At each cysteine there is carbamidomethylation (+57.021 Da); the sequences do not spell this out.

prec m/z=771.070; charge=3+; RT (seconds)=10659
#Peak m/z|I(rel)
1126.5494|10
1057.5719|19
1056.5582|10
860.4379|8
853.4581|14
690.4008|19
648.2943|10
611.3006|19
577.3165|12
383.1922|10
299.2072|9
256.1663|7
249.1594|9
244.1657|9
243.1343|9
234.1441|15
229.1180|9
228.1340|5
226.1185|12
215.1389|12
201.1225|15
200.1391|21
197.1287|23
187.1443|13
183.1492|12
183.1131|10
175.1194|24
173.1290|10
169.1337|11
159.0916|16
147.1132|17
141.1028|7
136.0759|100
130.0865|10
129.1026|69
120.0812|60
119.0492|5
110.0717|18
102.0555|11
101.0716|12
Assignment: AKVPLGDLDLYDGTYITLESK (prob. 90%)
Formula: C105H167N23O35; Monoisotopic mass: 2310.1995 Da; Bond coverage: 8 of 20; Protein match: Tetratricopeptide repeat protein 17 (TTC17, Q96AE7); Position in protein: 117-137; Species: Homo sapiens; Measured neutral mass: 2310.188 Da; Order taken from the database: A1-K2, P4-Y11, D12-T14, T17-E19
Ion assignments:
* 102.06 = imm(E)
* 129.10 = y1-H2O
* 130.09 = y1-NH3
* 136.08 = imm(Y)
* 141.10 = b3-H2O^2+
* 147.11 = y1
* 183.11 = b2-NH3
* 200.14 = b2
* 234.14 = y2
* 299.21 = b3
* 383.19 = internal PLGD
* 577.32 = y5
* 611.30 = internal PLGDLD
* 690.40 = y6
* 853.46 = y7
* 1126.55 = y10

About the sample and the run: Species: Homo sapiens. Sample conditions: strain: ZR-75-1; material: cultured breast cancer cells; health: breast carcinoma cell line; method: label-free LC-MS/MS, Q Exactive. The proteins had been digested by trypsin. Acquired with HCD fragmentation.